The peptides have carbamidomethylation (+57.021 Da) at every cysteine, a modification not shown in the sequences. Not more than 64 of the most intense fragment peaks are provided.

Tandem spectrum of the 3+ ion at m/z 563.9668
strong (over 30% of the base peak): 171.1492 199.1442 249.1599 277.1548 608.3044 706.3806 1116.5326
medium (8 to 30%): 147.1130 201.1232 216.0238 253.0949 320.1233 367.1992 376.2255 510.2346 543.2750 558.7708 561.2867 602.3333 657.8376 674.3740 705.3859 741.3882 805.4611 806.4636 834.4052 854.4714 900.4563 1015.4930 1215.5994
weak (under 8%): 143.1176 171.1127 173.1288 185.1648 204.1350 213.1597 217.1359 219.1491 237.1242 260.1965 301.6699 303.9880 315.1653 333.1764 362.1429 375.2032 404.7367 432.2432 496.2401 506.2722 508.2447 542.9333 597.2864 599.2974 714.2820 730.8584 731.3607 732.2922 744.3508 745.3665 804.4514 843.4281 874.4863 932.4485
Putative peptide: YLVVVTDGHPLEGYK (0.99)
Elemental formula: C79H120N18O23 | Monoisotopic mass: 1688.8774 Da | Error: +0.7 ppm | Explained intensity: 63% | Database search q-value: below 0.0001 | Stretches of unproven order: Y1-L2, P10-L11, G13-Y14
Peak identities:
147.1130 y1
171.1492 int VV-CO
173.1288 int VT-CO
185.1648 int LV-CO
199.1442 int VV
201.1232 int VT
213.1597 int LV
249.1599 a2
277.1548 b2
367.1992 y3
376.2255 b3
496.2401 y4
508.2447 y9(2+)
558.7708 y10(2+)
599.2974 y11-H2O(2+)
608.3044 y11(2+)
657.8376 y12(2+)
706.3806 y6
843.4281 y7
900.4563 y8
1015.4930 y9
1116.5326 y10
1215.5994 y11
Probable second peptide in the scan: IREVADGLCLEVEGK, 3+, precursor 563.30. Ions: y2 204.1350, y3 333.1764, y4 432.2432, y5 561.2867, y6 674.3740, b7 741.3882, y7 834.4052, b8 854.4714

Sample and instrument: The sample was prepared from Bos taurus. Experimental condition: material: testes parenchyma. Proteins were cut into peptides with trypsin. MS2 spectra: HCD, acquired on Q Exactive.